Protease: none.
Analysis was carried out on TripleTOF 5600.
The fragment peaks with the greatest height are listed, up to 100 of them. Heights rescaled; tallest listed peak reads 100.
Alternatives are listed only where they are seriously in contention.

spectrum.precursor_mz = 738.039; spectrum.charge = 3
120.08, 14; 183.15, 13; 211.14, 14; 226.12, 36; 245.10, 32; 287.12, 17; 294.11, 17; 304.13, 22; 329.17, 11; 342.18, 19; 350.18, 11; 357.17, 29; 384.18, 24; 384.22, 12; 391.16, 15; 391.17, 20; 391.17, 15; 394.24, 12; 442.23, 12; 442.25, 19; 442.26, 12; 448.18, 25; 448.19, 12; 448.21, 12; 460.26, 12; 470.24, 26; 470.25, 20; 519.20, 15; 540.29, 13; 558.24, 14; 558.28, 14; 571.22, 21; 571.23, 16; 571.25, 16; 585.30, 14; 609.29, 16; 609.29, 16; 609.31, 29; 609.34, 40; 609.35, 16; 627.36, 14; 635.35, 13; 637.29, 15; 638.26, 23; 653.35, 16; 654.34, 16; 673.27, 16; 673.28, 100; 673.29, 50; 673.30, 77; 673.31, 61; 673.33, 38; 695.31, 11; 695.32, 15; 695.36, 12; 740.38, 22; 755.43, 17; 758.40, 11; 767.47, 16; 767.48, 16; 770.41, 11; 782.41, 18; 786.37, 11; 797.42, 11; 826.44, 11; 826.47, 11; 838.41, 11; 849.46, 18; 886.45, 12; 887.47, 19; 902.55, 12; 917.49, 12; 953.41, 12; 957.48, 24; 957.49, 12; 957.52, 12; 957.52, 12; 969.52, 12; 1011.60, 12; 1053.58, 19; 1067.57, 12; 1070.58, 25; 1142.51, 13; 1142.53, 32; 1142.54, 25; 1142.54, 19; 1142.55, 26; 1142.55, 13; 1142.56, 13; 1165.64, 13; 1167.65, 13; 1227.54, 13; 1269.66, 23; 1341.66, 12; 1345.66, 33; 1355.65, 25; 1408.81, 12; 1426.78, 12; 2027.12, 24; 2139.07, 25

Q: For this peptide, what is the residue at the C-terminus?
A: Q (glutamine).

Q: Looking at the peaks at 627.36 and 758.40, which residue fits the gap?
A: Spacing 131.04 -> methionine (M), residue mass 131.04.

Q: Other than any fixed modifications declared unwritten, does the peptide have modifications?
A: Yes, oxidation on M20.

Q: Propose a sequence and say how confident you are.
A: MATPLLMQALPMGALPQGPM(ox)Q
Confidence: firm

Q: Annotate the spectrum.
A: [(294.11, "y2"), (304.13, "b3"), (342.18, "int(LPM)"), (357.17, "int(PMGA)"), (391.17, "y3"), (448.19, "y4"), (470.25, "int(PMGAL)"), (609.29, "y6-64"), (609.34, "b6-18"), (627.36, "b6"), (673.30, "y6"), (740.38, "b7-18"), (758.40, "b7"), (786.37, "y7"), (886.45, "b8"), (957.49, "b9"), (1053.58, "b10-17"), (1070.58, "b10"), (1142.54, "y11"), (1167.65, "b11"), (1355.65, "b13"), (1426.78, "b14")]